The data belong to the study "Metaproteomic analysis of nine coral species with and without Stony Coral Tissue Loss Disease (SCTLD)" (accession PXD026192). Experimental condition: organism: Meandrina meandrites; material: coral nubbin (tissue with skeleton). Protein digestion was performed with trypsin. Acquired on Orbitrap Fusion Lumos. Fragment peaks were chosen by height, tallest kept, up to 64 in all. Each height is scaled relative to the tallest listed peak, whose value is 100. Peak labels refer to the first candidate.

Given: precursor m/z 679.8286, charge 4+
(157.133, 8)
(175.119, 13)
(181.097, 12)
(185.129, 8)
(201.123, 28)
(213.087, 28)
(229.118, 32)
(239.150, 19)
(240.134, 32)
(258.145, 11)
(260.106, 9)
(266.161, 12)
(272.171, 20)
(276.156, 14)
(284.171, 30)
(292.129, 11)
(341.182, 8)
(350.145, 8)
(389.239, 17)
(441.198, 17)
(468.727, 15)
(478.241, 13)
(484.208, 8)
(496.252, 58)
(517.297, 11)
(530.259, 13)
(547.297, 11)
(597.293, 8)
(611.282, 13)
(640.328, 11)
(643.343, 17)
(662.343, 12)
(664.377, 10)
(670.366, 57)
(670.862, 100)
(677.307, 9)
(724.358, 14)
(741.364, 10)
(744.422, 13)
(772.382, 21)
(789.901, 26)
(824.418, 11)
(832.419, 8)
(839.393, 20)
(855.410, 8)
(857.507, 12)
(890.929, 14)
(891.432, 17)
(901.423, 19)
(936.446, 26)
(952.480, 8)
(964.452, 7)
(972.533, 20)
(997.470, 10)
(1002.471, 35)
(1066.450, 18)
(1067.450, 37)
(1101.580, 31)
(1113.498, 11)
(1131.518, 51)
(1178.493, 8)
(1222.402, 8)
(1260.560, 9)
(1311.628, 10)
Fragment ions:
496.252 → y4
284.171 → y2
201.123 → b2
936.446 → y8
839.393 → y7
891.432 → b16++ isotope
441.198 → int PDLD
468.727 → y8++
724.358 → y6
890.929 → b16++
478.241 → y4-H2O
611.282 → y5
266.161 → y2-H2O
640.328 → int PDKVEA
741.364 → b13++
677.307 → b12++
350.145 → int PDH
341.182 → int PDK
855.410 → b15++
Candidate: LSDKHVTDMNPDKVEAPDLDPDHK 90%
Explained intensity: 28%
Bonds covered: 10 of 23